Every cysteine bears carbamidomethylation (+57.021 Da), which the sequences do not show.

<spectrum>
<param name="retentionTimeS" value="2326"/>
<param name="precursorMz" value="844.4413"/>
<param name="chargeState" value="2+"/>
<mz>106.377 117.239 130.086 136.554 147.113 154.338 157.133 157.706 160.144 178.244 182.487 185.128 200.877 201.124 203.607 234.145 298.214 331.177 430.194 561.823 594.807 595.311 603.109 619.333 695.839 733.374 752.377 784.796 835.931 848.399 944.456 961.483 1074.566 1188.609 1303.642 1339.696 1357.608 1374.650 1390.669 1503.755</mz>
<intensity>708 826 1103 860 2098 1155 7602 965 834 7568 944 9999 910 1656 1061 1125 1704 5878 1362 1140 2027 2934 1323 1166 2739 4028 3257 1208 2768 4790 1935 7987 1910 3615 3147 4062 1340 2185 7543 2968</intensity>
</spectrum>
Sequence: ALLSDNLLDRNNW[Oxidation]K
Conf.: 90%
Alternatives: none
Modifications: oxidation on W13; Formula: C73H118N22O24; Calculated monoisotopic mass: 1686.8689 Da; Mass error: -0.5 ppm; Share of listed intensity explained: 77%; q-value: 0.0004; Precursor neutral mass: 1686.868 Da; Residues whose order the peaks leave open: A1-L2, R10-N12
Fragment assignments: b2 (185.13) | y7 (961.48) | a2 (157.13) | y11 (1390.67) | y2-H2O (331.18) | y6 (848.40) | b12 (1339.70) | y5 (733.37) | y9 (1188.61) | y12 2+ (752.38) | y10 (1303.64) | y12 (1503.76) | y9 2+ isotope (595.31) | precursor-NH3 2+ (835.93) | y11 2+ (695.84) | y1 (147.11) | y9 2+ (594.81) | y7-NH3 (944.46) | y8 (1074.57) | b3 (298.21) | int. LS (201.12) | int. LSDN (430.19) | y1-NH3 (130.09)

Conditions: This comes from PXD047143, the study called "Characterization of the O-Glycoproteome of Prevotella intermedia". The sample was prepared from Prevotella intermedia ATCC 25611 = DSM 20706. Experimental condition: strain: ATCC 25611. Proteolysis was carried out with trypsin. The spectra were recorded on Orbitrap Fusion Lumos.